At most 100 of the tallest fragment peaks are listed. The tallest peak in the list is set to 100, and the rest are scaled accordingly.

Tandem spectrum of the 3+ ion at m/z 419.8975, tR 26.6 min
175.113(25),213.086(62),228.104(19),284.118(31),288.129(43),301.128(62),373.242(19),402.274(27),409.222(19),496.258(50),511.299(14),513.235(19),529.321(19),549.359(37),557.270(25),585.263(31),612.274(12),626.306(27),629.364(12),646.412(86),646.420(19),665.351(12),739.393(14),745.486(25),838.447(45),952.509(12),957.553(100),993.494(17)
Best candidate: YHPDVPFVKR
How sure: 90%
Mods: none; Chemical formula: C60H88N16O14; Calculated monoisotopic mass: 1256.6666 Da; Precursor error: +3.2 ppm; Explained intensity: 39%; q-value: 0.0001; Taxon: Mus musculus; Measured neutral mass: 1256.671 Da
What each peak is: b2 = 301.128; y6^2+ = 373.242; y4 = 549.359; b5 = 612.274; y5 = 646.412; y6 = 745.486; y8 = 957.553

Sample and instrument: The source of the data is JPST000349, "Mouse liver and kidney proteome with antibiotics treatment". The origin of the sample is Mus musculus. The sample: material: liver. Enzyme used for proteolysis: trypsin. For these measurements the instrument was TripleTOF 5600.